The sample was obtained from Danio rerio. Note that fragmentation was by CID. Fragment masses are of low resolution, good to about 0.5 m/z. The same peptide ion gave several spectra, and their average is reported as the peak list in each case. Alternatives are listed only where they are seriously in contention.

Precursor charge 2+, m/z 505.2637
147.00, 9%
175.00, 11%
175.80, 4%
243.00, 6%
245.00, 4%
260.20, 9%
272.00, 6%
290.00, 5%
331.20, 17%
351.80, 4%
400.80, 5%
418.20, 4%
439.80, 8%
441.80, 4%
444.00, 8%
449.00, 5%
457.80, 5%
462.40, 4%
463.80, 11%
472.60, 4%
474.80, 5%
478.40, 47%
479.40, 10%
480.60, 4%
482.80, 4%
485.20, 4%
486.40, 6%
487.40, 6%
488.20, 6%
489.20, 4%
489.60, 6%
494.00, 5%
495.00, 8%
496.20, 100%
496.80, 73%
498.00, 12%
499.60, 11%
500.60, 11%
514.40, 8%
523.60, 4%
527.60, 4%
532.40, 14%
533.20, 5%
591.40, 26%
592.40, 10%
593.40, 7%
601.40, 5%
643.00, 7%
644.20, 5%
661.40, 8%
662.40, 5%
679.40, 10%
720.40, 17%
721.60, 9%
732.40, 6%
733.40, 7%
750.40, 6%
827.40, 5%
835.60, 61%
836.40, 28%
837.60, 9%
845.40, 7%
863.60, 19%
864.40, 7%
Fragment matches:
- 260.20: y2
- 331.20: y3
- 478.40: y4
- 591.40: y5
- 720.40: y6
- 835.60: y7
- 175.00: b2
- 290.00: b3
- 532.40: b5
- 679.40: b6
- 750.40: b7
- 863.60: b8
- 272.00: b3-18
- 661.40: b6-18
- 732.40: b7-18
- 845.40: b8-18
- 147.00: y1 or a2
- 496.20: prec-18^2
- 479.40: y4+i
- 592.40: y5+i
- 721.60: y6+i
- 836.40: y7+i
- 864.40: b8+i
Interpretation: SSDELFAIK
Chance of being right: 99%
Chemical formula: C45H72N10O16
Stretches of unproven order: none